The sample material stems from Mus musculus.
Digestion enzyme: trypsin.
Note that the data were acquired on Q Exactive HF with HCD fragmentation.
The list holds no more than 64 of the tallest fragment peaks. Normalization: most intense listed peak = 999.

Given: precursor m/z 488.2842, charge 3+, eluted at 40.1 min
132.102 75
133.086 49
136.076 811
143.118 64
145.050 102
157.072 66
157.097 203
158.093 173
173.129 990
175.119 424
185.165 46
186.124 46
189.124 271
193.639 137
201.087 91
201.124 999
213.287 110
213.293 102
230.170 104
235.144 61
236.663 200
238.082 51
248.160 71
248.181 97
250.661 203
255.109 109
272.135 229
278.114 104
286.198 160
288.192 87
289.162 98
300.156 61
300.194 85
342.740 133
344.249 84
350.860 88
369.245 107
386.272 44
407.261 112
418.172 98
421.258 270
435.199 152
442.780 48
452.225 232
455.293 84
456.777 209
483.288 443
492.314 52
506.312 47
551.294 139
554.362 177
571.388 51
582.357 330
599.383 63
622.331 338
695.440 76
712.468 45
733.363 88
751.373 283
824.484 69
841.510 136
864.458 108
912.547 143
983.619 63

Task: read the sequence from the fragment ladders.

The precursor, m/z 488.2842 with charge state 3+, has neutral mass 1461.831 Da.

Take water plus a proton (19.018) as the start and read the y series from the C-terminus:
y1 175.119: +156.101 = R
y2 289.162: +114.043 = N
y3 452.225: +163.063 = Y
y4 551.294: +99.069 = V
y5 622.331: +71.037 = A
y6 751.373: +129.042 = E
y7 864.458: +113.085 = L/I
Subtracting the last y ion from MH+: 598.38 = an open gap

b series, read from the N-terminus, beginning at a proton (1.007):
b1 386.272: +385.265 = R with the terminal +229.16
b3 599.383: +213.111 = possibly G + R, or N + V
b4 712.468: +113.085 = L/I
b5 841.510: +129.042 = E
b6 912.547: +71.037 = A

Reading, N- to C-terminus: [TMT6plex]-R{213.111}LEAVYNR (unresolved stretches are given as masses). Any L could be I.

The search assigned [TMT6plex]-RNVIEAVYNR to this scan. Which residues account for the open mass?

The gap of 213.111 is NV, calculated 213.111.
Peptide mass: 1461.826 Da (calculated).

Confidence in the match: almost certain, 99%
Annotation: [(136.076, "imm Y"), (158.093, "y_1-NH3"), (175.119, "y_1"), (193.639, "b_1^2+"), (201.087, "internal-EA"), (230.170, "cleaved tag"), (250.661, "b_2^2+"), (272.135, "y_2-NH3"), (278.114, "internal-YN"), (289.162, "y_2"), (300.156, "internal-EAV"), (300.194, "b_3^2+"), (386.272, "b_1"), (421.258, "b_5^2+"), (435.199, "y_3-NH3"), (452.225, "y_3"), (456.777, "b_6^2+"), (483.288, "b_2-NH3"), (506.312, "b_7^2+"), (551.294, "y_4"), (571.388, "a_3"), (582.357, "b_3-NH3"), (599.383, "b_3"), (622.331, "y_5"), (695.440, "b_4-NH3"), (712.468, "b_4"), (733.363, "y_6-H2O"), (751.373, "y_6"), (824.484, "b_5-NH3"), (841.510, "b_5"), (864.458, "y_7"), (912.547, "b_6")]